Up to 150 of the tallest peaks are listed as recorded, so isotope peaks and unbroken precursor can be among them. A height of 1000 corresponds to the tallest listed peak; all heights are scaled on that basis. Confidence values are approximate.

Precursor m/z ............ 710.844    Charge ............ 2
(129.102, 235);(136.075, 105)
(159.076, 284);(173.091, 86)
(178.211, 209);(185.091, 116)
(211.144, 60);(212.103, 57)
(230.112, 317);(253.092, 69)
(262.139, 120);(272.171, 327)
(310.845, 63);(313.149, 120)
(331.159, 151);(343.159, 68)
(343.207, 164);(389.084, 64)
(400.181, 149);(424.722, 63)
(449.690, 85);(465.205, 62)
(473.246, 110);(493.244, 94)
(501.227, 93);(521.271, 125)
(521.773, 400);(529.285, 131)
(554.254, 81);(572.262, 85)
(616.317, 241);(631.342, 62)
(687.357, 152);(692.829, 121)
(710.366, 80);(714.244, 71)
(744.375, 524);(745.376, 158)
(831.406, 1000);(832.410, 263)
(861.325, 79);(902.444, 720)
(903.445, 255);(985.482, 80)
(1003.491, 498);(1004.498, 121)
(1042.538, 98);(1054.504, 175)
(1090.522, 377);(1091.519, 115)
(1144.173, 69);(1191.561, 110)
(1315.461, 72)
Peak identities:
- y2, 272.171
- y3, 343.207
- y4, 529.285
- y5, 616.317
- y6, 687.357
- y7, 744.375
- y8, 831.406
- y9, 902.444
- y10, 1003.491
- y11, 1090.522
- y12, 1191.561
- b2, 159.076
- b3, 230.112
- b4, 331.159
- y10-H2O, 985.482
- y10-H2O²⁺, 493.244
- b3-H2O, 212.103
- b4-H2O, 313.149
- b5-H2O, 400.181
- b6-H2O, 501.227
- b7-H2O, 572.262
- internal AT, 173.091
- y7 M+1, 745.376
- y8 M+1, 832.410
- y9 M+1, 903.445
- y10 M+1, 1004.498
- y11 M+1, 1091.519
Potential peptides:
* TGATSTASGASWAPR (firm)
Modified residues: none
Molecular formula: C59H93N19O22
Intensity explained: 70%
Observed mass: 1419.673 Da
Stretches of unproven order: T1-G2, P14-R15

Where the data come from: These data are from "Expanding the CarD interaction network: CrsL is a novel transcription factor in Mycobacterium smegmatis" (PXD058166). Organism: Mycolicibacterium smegmatis. Sample conditions: material: cells; genotype: ApeB-FLAG; treatment: anhydrotetracycline induction; dose: 10 ng/mL anhydrotetracycline; time: stationary phase (24 h); medium: Middlebrook 7H9 with 0.2% glycerol and 0.05% Tween 80; extract: anti-FLAG immunoprecipitation eluate. Proteolytic enzyme: trypsin. Recorded with HCD fragmentation (instrument: Orbitrap Fusion Lumos).